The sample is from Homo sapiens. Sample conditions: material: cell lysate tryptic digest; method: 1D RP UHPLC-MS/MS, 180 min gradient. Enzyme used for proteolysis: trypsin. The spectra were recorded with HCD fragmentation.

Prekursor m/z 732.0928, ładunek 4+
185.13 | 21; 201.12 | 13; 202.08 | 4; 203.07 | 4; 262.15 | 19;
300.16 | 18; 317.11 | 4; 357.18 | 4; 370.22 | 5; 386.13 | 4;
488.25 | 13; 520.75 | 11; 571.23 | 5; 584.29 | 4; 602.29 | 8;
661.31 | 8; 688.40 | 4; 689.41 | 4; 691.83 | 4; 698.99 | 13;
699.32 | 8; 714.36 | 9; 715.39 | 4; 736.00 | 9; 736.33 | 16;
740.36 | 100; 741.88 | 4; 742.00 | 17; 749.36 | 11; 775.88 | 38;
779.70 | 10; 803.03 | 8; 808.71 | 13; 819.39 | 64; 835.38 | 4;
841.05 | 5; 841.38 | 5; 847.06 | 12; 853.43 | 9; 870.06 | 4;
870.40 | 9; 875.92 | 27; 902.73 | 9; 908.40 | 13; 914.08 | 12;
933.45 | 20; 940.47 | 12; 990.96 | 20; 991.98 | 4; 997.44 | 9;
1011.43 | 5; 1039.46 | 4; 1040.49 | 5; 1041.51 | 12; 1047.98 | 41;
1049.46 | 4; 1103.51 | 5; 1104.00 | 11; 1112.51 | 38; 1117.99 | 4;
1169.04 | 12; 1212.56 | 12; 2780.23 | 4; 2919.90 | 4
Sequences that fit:
#1 ALDSNSLENDDLSAPGREPGHFNPESR with an M+1 precursor - medium, 70%
#2 ALDSN[Deamidated]SLENDDLSAPGREPGHFNPESR - very low, 20%
Protein: Leucine-rich repeat flightless-interacting protein 1 (LRRFIP1, Q32MZ4) | Residues: 763-789 | Species: Homo sapiens
Identified fragments for the first candidate: 185.13 [b2], 201.12 [SL internal], 202.08 [SN internal], 203.07 [DS internal], 262.15 [y2], 300.16 [b3], 317.11 [DSN internal], 357.18 [LEN internal], 488.25 [y4], 520.75 [y9 2+], 571.23 [b6-NH3], 584.29 [y16 3+], 602.29 [y5], 691.83 [y12 2+], 698.99 [y19 3+], 740.36 [y13 2+], 742.00 [y20 3+], 749.36 [y6], 775.88 [y14 2+], 779.70 [y21 3+], 808.71 [y22 3+], 819.39 [y15 2+], 914.08 [y25 3+], 933.45 [y17 2+], 990.96 [y18 2+], 1039.46 [y19-NH3 2+], 1040.49 [y9], 1047.98 [y19 2+], 1103.51 [y20-H2O 2+], 1104.00 [y20-H2O 2+ M+1], 1112.51 [y20 2+], 1169.04 [y21 2+], 1212.56 [y22 2+]